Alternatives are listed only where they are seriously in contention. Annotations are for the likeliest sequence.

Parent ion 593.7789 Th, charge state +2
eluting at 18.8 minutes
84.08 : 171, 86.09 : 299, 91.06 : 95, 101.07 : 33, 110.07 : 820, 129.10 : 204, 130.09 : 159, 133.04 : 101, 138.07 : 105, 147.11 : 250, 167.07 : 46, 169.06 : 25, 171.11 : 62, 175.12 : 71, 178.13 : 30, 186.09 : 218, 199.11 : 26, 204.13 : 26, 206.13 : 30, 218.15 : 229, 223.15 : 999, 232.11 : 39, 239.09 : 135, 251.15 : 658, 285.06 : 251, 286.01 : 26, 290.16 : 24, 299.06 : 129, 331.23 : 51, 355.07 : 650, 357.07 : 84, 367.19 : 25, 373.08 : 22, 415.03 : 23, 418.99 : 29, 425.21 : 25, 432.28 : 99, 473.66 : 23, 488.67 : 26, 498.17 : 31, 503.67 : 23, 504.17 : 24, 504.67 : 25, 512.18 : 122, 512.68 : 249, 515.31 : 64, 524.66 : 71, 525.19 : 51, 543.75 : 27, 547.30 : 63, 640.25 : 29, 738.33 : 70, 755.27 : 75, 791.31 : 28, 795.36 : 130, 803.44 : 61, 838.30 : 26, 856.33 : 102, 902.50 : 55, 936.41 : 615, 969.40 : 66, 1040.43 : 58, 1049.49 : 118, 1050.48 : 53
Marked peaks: imm. H (110.07), y1-H2O (129.10), y1-NH3 (130.09), imm. C(cam) (133.04), y1 (147.11), int(IG) (171.11), y2 (218.15), a2 (223.15), b2 (251.15), b3-H2O (290.16), y3 (331.23), y4 (432.28), y5 (547.30), b6 (640.25), b7 (755.27), b8-H2O (838.30), b8 (856.33), y9 (936.41), b9 (969.40), y10 (1049.49)
Possible identities:
1. HIGGC(+57.02)DDTLAK (0.99)
Molecular formula: C48H79N15O18S
Theoretical neutral mass: 1185.5448 Da
Intensity explained: 56%
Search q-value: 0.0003
Source protein: (wild Malaysian banana) hypothetical protein (GSMUA_301530.1, A0A804HVE9)
Neutral mass: 1185.543 Da

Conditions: The sample was sourced from Musa AAB Group. Fruit pulp proteomes of two plantain banana cultivars were followed from bunch emergence to maturity to study starch and sugar synthesis and breakdown. Five plants per cultivar were sampled repeatedly, one fruit per plant, at successive weeks after bunch emergence (6 to 12 weeks analysed by proteomics), combined with metabolite quantification and flux modelling. Experimental condition: material: fruit pulp; extract: phenol extraction, ammonium acetate precipitation, tryptic digest. The digestion used trypsin. Which instrument? Q Exactive.